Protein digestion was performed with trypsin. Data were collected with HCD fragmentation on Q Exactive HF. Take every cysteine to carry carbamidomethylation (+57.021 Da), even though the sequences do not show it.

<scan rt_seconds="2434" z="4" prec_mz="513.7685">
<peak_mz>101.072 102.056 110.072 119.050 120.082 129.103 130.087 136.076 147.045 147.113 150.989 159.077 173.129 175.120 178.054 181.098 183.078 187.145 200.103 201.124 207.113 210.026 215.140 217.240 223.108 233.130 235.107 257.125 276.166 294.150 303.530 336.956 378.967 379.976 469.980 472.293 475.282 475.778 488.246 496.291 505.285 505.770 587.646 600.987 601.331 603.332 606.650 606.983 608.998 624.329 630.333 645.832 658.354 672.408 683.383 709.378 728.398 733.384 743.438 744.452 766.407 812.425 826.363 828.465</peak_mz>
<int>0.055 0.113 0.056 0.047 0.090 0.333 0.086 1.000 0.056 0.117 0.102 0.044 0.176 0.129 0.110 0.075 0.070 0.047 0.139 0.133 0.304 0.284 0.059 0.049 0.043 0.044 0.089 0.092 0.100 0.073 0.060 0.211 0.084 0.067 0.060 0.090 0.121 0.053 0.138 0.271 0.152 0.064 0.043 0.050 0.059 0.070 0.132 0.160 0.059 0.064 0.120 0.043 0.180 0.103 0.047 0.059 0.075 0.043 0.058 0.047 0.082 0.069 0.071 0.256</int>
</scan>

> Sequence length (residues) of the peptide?
A total of 17 residues.

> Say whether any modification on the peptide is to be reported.
Yes, the peptide carries oxidation on M16.

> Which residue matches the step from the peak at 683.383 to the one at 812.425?
The interval measures 129.042 and matches glutamate (E), residue mass 129.043.

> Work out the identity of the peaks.
102.056 is immonium E | 129.103 is y1-H2O | 130.087 is y1-NH3 | 136.076 is immonium Y | 147.113 is y1 | 207.113 is a2 | 235.107 is b2 | 294.150 is y2 | 587.646 is y14³⁺ | 606.650 is y15³⁺ | 606.983 is y15³⁺ 13C | 630.333 is y16³⁺ | 683.383 is y5 | 709.378 is y11²⁺ | 812.425 is y6

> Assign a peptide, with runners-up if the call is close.
YAGTEIKYEGKEYLIM(ox)K
Confidence: 0.99
Close rivals: n/a